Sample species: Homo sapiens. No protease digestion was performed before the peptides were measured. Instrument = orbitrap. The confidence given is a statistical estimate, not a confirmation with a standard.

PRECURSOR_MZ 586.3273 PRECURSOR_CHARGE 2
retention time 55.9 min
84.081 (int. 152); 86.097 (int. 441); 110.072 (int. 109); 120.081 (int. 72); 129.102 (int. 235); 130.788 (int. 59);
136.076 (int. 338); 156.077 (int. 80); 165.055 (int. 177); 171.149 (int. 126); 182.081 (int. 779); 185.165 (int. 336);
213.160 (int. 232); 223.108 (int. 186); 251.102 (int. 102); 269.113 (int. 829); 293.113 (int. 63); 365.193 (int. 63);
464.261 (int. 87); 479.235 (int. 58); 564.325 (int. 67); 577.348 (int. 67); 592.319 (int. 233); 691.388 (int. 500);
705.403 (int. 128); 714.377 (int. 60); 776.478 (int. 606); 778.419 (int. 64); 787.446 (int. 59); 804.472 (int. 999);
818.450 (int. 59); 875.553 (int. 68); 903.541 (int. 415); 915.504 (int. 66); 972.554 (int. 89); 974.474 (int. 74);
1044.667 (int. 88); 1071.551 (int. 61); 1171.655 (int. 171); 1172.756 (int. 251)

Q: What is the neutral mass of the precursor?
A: From (m/z − 1.00728) × 2 we get 1170.640 Da.

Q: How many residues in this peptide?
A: A total of 10 residues.

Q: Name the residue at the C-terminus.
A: Y, that is, tyrosine.

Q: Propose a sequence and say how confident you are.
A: VLVQHNLVSY (prob. 99%)

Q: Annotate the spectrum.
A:
ion	m/z
y1	182.081
y2	269.113
b2	213.160
b5	577.348
b6	691.388
b7	804.472
b8	903.541
y2-H2O	251.102
b7-NH3	787.446
b9-H2O	972.554
a2	185.165
a7	776.478
int(VQH)	365.193
int(HNLV)	464.261
int(VQHN)	479.235
imm. L/I	86.097
imm. H	110.072
imm. Y	136.076

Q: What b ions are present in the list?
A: b2, b5, b6, b7 and b8.